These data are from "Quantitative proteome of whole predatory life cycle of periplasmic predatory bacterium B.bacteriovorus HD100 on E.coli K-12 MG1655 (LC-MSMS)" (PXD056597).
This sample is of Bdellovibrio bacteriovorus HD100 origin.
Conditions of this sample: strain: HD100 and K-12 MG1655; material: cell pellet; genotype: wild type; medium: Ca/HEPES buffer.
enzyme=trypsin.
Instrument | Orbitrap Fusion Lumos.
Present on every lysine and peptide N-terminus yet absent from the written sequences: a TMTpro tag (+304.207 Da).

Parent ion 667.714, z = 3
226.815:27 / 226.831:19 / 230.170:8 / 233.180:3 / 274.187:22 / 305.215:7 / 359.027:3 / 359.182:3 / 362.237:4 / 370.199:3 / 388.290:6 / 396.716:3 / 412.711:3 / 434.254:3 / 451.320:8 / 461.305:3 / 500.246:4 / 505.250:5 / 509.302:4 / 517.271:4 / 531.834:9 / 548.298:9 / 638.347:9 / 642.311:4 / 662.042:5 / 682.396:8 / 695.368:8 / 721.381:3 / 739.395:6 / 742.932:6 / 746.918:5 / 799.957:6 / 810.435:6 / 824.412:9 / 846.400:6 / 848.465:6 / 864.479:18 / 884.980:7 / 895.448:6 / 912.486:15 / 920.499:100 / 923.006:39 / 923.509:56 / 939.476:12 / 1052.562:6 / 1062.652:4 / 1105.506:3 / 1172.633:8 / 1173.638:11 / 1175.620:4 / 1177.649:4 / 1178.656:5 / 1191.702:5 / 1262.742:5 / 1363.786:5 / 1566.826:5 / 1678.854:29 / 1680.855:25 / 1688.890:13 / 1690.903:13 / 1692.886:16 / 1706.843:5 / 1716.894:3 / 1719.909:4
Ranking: {"GFETAEIKNEVR": "very strong, 99%"}
Elemental formula: C76[13C]14H147N19[15N]4O27
Monoisotopic mass: 2000.1188 Da
Cleavages seen: 10 of 11
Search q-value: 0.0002
From protein: Outer membrane protein beta-barrel domain-containing protein (Bd0100, Q6MRI0)
Residues: 148-159
Protein's organism: Bdellovibrio bacteriovorus
Stretches of unproven order: V11-R12
Fragment ions: y2+ = 274.187, whole tag = 305.215, b1+ = 362.237, y4-NH3+ = 500.246, b2+ = 509.302, y4+ = 517.271, y6++ = 531.834, b3+ = 638.347, p-NH3+++ = 662.042, y9++ = 682.396, b4-H2O+ = 721.381, b4+ = 739.395, b8++ = 742.932, y10++ = 746.918, b9++ = 799.957, b5+ = 810.435, b10++ = 864.479, b6+ = 939.476, b7+ = 1052.562, y6+ = 1062.652, y7+ = 1191.702, y8+ = 1262.742, y9+ = 1363.786